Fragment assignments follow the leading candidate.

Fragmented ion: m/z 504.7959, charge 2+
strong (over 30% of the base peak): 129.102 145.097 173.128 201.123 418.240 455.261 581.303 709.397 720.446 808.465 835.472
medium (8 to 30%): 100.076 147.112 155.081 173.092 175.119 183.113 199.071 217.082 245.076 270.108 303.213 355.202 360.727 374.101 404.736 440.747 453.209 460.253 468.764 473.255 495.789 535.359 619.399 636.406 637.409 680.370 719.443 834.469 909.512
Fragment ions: {"147.112": "y1", "303.213": "y2", "418.240": "y3", "581.303": "y4", "709.397": "y5", "355.202": "y5++", "808.465": "y6", "404.736": "y6++", "909.512": "y7", "455.261": "y7++", "201.123": "b2", "129.102": "y1-H2O", "183.113": "b2-H2O", "173.128": "a2", "495.789": "prec-H2O++"}
Putative IDs:
1. VTVKYDRK: 0.99
Modifications: none; Formula: C45H77N13O13; Share of listed intensity explained: 54%; Cleavages seen: 7 of 7; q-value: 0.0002; Neutral mass: 1007.577 Da; Stretches of unproven order: none

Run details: Derived from Homo sapiens. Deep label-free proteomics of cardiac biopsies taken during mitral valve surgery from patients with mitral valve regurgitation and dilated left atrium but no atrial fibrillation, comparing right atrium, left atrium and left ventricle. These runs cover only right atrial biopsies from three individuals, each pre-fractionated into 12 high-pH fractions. Enzyme: trypsin. Recorded with HCD fragmentation (instrument: Q Exactive).